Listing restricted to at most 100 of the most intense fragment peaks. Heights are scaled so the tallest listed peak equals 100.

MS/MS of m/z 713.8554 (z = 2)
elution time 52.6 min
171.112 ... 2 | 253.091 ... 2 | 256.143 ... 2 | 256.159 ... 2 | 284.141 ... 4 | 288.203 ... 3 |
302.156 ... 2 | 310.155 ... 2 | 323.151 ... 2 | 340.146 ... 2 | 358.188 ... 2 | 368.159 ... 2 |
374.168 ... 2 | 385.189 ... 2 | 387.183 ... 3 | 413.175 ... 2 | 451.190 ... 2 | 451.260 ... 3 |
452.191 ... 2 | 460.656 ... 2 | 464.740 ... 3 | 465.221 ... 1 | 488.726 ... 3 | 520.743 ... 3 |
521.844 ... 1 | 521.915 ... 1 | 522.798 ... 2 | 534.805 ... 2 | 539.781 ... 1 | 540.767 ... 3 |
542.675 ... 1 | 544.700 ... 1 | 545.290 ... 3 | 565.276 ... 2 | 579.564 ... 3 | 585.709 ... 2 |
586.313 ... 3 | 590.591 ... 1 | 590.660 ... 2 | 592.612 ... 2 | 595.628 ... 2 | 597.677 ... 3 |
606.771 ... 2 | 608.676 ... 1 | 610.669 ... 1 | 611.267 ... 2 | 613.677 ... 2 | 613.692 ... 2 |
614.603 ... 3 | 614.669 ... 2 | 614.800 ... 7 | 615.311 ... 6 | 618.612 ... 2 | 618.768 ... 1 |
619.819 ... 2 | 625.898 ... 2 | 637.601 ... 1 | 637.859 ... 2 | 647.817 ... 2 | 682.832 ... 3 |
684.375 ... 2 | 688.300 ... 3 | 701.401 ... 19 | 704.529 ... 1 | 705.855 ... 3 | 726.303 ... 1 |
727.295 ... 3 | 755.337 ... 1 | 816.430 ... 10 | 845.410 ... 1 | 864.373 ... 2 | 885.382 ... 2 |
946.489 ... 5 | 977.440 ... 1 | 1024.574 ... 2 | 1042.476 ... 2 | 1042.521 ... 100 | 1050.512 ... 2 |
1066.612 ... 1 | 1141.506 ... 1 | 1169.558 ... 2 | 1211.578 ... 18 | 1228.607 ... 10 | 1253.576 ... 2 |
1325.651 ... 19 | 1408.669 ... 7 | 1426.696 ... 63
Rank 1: TPWPEDHIYLR (0.99)
Modified residues: none
Calculated mass: 1425.7041 Da
Intensity explained: 64%
Protein's organism: Bos taurus
Peak annotations: 171.112 a2 | 253.091 DH internal | 288.203 y2 | 385.189 b3 | 413.175 WPE internal | 451.260 y3 | 488.726 b8^2 | 611.267 b5 | 614.800 y9^2 | 684.375 y5-NH3 | 701.401 y5 | 726.303 b6 | 816.430 y6 | 1042.521 y8 | 1211.578 y9-NH3 | 1228.607 y9 | 1325.651 y10 | 1426.696 p

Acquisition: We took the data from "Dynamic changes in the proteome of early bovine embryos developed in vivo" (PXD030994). Source species: Bos taurus. Digestion was done with trypsin. Instrument used: timsTOF Pro.